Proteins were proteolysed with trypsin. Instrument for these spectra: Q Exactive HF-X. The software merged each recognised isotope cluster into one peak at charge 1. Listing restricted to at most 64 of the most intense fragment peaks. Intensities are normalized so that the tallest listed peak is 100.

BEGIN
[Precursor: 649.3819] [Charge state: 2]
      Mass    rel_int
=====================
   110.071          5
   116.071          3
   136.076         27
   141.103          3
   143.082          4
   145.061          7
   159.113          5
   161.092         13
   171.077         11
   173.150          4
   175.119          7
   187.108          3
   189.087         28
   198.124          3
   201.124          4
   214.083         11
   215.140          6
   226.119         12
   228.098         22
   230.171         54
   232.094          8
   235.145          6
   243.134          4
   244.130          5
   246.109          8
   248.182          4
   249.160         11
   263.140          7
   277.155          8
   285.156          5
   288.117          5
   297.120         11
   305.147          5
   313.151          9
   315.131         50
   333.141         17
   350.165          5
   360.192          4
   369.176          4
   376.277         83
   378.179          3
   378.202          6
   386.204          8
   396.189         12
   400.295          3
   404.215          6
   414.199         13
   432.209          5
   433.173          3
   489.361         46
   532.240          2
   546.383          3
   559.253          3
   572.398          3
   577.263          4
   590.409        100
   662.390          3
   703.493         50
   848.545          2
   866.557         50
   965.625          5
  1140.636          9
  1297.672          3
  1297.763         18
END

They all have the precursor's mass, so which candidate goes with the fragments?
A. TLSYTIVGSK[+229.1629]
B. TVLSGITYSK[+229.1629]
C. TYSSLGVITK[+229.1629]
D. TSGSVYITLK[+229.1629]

Option D.

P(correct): 99%
Assignments: immonium Y = 136.076, internal SG = 145.061, internal SV-CO = 159.113, a2 = 161.092, b2-H2O = 171.077, internal SV = 187.108, b2 = 189.087, internal SGS-H2O = 214.083, internal IT = 215.140, internal GSV-H2O = 226.119, b3-H2O = 228.098, cleaved tag = 230.171, internal SGS = 232.094, internal VY-CO = 235.145, internal GSV = 244.130, b3 = 246.109, internal YI-CO = 249.160, internal VY = 263.140, internal YI = 277.155, a4 = 305.147, b4-H2O = 315.131, b4 = 333.141, internal YIT-H2O = 360.192, y1 = 376.277, internal YIT = 378.202, a5 = 404.215, b5-H2O = 414.199, b5 = 432.209, y2 = 489.361, y3-H2O = 572.398, b6-H2O = 577.263, y3 = 590.409, y4 = 703.493, y5-H2O = 848.545, y5 = 866.557, y6 = 965.625, parent = 1297.763